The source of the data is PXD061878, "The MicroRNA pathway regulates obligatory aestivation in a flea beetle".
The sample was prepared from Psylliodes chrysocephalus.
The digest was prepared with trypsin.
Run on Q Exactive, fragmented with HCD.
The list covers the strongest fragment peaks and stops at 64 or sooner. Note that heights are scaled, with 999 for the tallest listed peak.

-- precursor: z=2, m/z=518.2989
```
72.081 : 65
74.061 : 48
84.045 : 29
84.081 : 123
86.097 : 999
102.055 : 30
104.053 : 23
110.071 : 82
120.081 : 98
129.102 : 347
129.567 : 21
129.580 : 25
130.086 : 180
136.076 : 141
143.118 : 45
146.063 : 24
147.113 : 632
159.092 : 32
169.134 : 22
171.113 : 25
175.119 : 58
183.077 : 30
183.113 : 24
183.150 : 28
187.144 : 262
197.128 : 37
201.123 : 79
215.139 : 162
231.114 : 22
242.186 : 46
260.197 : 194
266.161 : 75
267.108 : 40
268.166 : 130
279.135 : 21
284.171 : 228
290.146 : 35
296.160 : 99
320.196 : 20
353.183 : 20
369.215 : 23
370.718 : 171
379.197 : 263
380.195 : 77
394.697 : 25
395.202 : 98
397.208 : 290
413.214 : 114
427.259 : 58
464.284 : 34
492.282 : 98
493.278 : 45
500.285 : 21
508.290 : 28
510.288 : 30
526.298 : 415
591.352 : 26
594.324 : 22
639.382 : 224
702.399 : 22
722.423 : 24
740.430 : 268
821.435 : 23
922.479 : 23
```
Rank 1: [Gln->pyro-Glu]-QAITIIEHK
Assignment confidence: 0.90
Modified residues: cyclisation to pyroglutamate on the N-terminus
Elemental formula: C47H78N12O14
Matched intensity: 83%
Cleavages seen: 7 of 8
From protein: Caprin-1 dimerization domain-containing protein (PSYICH_LOCUS4704, A0A9P0G6I3)
Position in protein: 31-39
Taxon: Psylliodes chrysocephalus
Explained peaks: 147.113 (y1 +K); 284.171 (y2 +H); 413.214 (y3 +E); 526.298 (y4 +I); 639.382 (y5 +I); 320.196 (y5++); 740.430 (y6 +T); 370.718 (y6++); 427.259 (y7++ +I); 183.077 (b2 +[Gln->pyro-Glu]-QA); 296.160 (b3 +I); 397.208 (b4 +T); 510.288 (b5 +I); 129.102 (y1-H2O); 130.086 (y1-NH3); 266.161 (y2-H2O); 395.202 (y3-H2O); 508.290 (y4-H2O); 722.423 (y6-H2O); 279.135 (b3-NH3); 379.197 (b4-H2O); 492.282 (b5-H2O); 84.045 (a1); 268.166 (a3); 369.215 (a4); 187.144 (internal IT-CO); 197.128 (internal IT-H2O); 215.139 (internal IT); 267.108 (internal EH); 380.195 (internal IEH); 493.278 (internal IIEH); 74.061 (immonium T); 84.081 (immonium K-NH3); 86.097 (immonium L/I); 102.055 (immonium E); 110.071 (immonium H)